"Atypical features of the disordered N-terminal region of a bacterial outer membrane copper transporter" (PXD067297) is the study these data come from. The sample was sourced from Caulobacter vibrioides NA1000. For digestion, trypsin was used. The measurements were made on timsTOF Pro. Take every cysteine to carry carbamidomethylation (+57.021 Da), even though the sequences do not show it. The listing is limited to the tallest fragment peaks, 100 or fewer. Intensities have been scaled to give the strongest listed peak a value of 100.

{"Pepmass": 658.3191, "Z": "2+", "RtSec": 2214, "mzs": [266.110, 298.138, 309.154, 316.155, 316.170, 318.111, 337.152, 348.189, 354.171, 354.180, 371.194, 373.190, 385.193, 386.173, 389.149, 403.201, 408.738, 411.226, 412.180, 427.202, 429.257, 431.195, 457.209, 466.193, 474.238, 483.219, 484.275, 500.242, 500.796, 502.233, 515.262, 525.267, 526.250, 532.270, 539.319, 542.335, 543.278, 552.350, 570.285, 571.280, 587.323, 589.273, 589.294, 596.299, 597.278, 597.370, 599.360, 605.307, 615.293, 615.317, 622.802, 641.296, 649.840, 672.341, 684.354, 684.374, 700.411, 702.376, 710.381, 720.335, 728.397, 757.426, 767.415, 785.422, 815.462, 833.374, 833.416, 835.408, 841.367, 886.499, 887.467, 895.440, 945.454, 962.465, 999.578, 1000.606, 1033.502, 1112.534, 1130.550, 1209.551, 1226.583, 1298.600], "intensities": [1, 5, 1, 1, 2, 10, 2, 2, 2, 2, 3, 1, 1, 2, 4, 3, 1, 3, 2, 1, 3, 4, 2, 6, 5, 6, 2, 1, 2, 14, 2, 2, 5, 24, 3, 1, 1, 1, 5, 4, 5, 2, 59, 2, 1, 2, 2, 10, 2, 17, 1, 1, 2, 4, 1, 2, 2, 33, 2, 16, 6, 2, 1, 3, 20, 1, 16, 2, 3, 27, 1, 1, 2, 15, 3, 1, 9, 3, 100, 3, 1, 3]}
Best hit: ANPAELDALMDR [confident]
Modifications: none; Chemical formula: C54H90N16O20S; Precursor error: -0.1 ppm; Bond coverage: 8 of 11; From protein: Glycine cleavage system H protein (gcvH, B8H4V5); Location: 100-111; Observed mass: 1314.624 Da; Specificity: one end was not made by the enzyme; Stretches of unproven order: A8-L9, M10-R12
Peak identities: 1130.550 y10 | 720.335 y6 | 833.416 y7 | 962.465 y8 | 605.307 y5 | 1033.502 y9 | 483.219 b5 | 466.193 b5-NH3 | 526.250 int. PAELD | 298.138 int. PAE | 431.195 int. DALM | 411.226 int. PAEL | 1112.534 y10-H2O | 596.299 b6 | 337.152 b4-NH3 | 354.180 b4 | 412.180 int. NPAE | 316.170 int. ALM | 266.110 b3-NH3 | 622.802 y11^2 | 895.440 b9 | 1226.583 y11-H2O